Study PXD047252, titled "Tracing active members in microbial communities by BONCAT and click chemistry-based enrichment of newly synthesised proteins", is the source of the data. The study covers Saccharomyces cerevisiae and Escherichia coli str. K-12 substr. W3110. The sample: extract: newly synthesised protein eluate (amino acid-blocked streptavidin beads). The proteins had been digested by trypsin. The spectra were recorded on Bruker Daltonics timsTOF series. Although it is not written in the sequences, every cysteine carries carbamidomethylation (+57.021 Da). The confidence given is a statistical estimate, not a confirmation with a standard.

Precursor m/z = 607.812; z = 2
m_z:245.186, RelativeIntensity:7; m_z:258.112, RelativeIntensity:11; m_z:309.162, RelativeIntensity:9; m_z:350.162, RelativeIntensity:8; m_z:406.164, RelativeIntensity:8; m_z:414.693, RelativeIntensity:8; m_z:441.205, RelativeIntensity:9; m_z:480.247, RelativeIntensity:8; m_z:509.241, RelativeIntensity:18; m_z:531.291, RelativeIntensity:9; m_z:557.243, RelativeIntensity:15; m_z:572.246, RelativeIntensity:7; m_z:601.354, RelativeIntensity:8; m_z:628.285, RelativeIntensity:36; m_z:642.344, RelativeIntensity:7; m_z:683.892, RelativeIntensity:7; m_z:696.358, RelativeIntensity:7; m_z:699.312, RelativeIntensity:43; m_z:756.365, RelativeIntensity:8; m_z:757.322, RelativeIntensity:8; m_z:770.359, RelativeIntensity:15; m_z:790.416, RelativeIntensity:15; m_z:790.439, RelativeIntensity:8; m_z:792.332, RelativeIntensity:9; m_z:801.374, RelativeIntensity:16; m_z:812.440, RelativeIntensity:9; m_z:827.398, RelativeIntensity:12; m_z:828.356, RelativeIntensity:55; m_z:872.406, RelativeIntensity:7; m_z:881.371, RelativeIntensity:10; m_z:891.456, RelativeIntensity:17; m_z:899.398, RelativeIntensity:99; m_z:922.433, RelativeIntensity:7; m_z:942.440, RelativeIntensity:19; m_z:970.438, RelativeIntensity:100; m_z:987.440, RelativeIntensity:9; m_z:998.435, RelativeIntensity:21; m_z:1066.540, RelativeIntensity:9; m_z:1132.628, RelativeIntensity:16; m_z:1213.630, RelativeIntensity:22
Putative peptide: AAGHYQAEAALL
Reliability: 65%
Measured neutral mass: 1213.609 Da
Annotated peaks:
245.186 y2
628.285 b6
699.312 b7
350.162 b7²⁺
828.356 b8
414.693 b8²⁺
899.398 b9
970.438 b10
406.164 b8-NH3²⁺
441.205 b9-H2O²⁺
942.440 a10